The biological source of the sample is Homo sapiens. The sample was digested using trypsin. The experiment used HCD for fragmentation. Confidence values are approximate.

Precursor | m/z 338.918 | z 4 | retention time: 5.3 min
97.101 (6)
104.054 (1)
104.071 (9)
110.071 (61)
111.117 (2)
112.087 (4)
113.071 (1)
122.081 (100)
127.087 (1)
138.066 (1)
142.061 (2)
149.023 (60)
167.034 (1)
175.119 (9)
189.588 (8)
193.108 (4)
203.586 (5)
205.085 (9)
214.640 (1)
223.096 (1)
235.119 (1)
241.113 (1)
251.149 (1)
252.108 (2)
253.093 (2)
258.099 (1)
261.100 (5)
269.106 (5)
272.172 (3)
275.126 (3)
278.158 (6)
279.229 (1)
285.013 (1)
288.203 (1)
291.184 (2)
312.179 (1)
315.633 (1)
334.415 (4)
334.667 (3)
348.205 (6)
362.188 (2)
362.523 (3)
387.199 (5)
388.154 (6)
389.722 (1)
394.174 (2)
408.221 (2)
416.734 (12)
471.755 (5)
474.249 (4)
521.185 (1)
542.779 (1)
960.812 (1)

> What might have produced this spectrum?
#1 HMHDHNHRLR | 0.99

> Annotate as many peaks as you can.
175.119 y1; 288.203 y2; 291.184 y4²⁺; 348.205 y5²⁺; 416.734 y6²⁺; 278.158 y6³⁺; 474.249 y7²⁺; 542.779 y8²⁺; 362.188 y8³⁺; 269.106 b2; 203.586 b3²⁺; 261.100 b4²⁺; 408.221 y6-NH3²⁺; 388.154 b3-H2O; 241.113 a2; 334.415 prec-H2O⁴⁺; 104.054 imm(M); 110.071 imm(H); 112.087 imm(R-NH3); 334.667 prec-H2O⁴⁺ iso1

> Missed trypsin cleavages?
Yes: after R8 (1 in all).

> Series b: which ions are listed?
b2, b3 and b4.